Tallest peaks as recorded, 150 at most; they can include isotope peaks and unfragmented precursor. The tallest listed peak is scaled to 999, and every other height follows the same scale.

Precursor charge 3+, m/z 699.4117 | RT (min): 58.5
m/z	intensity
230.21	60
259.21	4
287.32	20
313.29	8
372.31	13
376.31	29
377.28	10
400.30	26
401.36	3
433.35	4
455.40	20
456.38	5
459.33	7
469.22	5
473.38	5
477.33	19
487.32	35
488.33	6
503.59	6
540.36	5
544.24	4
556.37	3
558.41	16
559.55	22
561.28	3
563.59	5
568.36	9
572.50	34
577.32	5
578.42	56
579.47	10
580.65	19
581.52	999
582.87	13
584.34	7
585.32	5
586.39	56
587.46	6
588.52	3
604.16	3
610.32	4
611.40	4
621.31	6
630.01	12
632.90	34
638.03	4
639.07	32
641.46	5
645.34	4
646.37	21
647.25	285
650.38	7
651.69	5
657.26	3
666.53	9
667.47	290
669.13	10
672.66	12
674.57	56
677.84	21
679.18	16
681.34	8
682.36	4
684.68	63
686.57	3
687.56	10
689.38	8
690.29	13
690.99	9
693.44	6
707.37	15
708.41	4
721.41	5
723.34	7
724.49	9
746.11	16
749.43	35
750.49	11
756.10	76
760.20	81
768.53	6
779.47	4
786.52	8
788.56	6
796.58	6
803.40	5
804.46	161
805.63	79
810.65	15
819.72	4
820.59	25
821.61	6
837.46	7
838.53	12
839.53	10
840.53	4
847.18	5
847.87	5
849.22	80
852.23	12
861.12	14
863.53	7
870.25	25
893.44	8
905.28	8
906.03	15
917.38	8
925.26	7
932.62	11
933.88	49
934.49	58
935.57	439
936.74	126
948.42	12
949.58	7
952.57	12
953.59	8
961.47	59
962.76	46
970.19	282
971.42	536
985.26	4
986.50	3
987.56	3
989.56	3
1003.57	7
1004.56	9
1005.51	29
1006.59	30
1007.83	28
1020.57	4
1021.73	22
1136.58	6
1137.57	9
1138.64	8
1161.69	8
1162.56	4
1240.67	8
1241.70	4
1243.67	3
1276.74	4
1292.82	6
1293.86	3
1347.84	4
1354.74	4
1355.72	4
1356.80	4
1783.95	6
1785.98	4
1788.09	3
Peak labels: 376.31 (y1), 377.28 (y1 M+1), 400.30 (b2), 401.36 (b2 M+1), 487.32 (b3), 488.33 (b3 M+1), 572.50 (y6-18^2), 578.42 (y3), 579.47 (y3 M+1), 581.52 (y6^2), 586.39 (b4), 587.46 (b4 M+1), 639.07 (y7^2), 647.25 (b8^2), 674.57 (y8^2), 749.43 (b5), 750.49 (b5 M+1), 756.10 (y9^2), 760.20 (b10^2), 804.46 (y5), 820.59 (b6), 821.61 (b6 M+1), 849.22 (y11^2), 935.57 (b7), 936.74 (b7 M+1)
Candidate: (+229.16)-GLSVYADK(+229.16)PETTK(+229.16) (99%)
Mods: a TMT 6/10/11-plex tag on the N-terminus, a TMT 6/10/11-plex tag on K8 and a TMT 6/10/11-plex tag on K13; Formula: C86[13C]12H161N18[15N]3O28; Calculated monoisotopic mass: 2095.2134 Da; Explained intensity: 51%; Bond coverage: 9 of 12; Source protein: Alpha-1-acid glycoprotein 1 (ORM1, P02763); Position in protein: 141-153; Organism: Homo sapiens; Order not shown by the fragments: G1-L2, P9-E10

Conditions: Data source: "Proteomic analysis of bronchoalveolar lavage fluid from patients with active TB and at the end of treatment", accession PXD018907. The sample comes from Homo sapiens. Sample details: material: bronchoalveolar lavage fluid supernatant; mixed groups: active TB pretreatment and end of treatment in one TMT set; extract: albumin and IgG depleted, C18 StageTip fractionated peptides; fraction: fraction 5. The digestion used trypsin. Instrument: Orbitrap Fusion Lumos; fragmentation: CID. Fragment m/z values are accurate only to about 0.5.